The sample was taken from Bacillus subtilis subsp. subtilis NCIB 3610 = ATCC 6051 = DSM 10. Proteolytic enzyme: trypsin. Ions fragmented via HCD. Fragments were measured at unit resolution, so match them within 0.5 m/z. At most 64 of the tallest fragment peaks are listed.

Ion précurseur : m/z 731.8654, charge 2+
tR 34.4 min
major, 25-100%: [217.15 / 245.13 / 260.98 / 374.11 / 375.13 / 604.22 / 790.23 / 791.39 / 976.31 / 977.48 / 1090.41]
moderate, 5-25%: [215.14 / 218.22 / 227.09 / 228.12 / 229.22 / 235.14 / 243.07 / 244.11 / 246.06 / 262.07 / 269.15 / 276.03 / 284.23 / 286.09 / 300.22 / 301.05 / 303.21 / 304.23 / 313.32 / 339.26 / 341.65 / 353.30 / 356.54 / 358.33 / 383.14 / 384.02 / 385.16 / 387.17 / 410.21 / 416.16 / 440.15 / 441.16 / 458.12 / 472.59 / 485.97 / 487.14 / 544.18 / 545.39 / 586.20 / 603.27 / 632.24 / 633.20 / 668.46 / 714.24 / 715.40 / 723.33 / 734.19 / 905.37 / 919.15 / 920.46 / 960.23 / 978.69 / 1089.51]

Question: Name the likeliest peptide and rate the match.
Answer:
1. LMEIGEGTSEIQR [secure]

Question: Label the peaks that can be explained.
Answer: {"a(2)": 217.15, "b(2)": 245.13, "y(9)": 976.31, "b(3)": 374.11, "y(7)": 790.23, "y(2)": 303.21, "y(3)": 416.16, "b(4)": 487.14, "y(10)": 1089.51, "y(2)-NH3": 286.09, "y(4) or y(10)++": 545.39, "y(5)": 632.24, "b(2)-H2O": 227.09, "y(6)-H2O++": 358.33, "b(5)": 544.18}

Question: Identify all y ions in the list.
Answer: y2, y3, y5, y7, y9 and y10.

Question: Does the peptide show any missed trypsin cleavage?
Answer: No.

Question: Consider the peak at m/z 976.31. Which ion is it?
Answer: Ion y(9) is the peak at m/z 976.31: the last 9 residues (GEGTSEIQR), charge 1+.

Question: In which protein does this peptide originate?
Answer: Probable acyl-CoA dehydrogenase YngJ (yngJ, O34421), residues 359 to 371.